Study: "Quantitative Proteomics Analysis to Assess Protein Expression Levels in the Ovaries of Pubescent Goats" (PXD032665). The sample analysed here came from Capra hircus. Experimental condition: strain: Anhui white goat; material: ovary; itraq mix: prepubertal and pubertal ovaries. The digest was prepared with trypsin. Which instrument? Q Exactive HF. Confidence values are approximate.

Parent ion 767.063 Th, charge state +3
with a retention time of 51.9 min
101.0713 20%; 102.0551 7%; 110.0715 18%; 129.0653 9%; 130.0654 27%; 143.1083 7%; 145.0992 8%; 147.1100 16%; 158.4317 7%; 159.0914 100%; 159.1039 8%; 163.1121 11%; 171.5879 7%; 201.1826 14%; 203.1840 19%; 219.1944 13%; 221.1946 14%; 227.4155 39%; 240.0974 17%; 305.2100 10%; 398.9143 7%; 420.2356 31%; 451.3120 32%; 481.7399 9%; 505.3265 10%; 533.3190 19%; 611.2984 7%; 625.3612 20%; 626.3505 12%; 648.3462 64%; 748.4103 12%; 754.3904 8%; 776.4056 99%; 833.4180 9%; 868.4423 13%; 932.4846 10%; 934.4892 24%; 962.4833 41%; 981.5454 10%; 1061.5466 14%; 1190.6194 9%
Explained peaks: 451.3120 y1 +K(itraq8), 625.3612 y2 +C(pam), 868.4423 y4 +NE, 420.2356 b1 +(itraq8)-D, 533.3190 b2 +L, 648.3462 b3 +D, 776.4056 b4 +Q, 962.4833 b5 +W, 1061.5466 b6 +V, 611.2984 y7-NH3 2+, 505.3265 a2, 748.4103 a4, 934.4892 a5, 101.0713 imm. Q, 102.0551 imm. E, 159.0914 imm. W, 305.2100 intact tag
Best hit: (itraq8)-DLDQWVEQLNEC(pam)K(itraq8)
ID confidence: 90%
Modifications: an iTRAQ 8-plex tag on the N-terminus, propionamide on C12 and an iTRAQ 8-plex tag on K13
Elemental formula: C86[13C]14H159N25[15N]2O32S
Matched intensity: 63%
Cleavages seen: 9 of 12
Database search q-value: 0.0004
Protein match: Serine/threonine-protein phosphatase (PPP2CB, A0A452DW17)
Residues: 9-21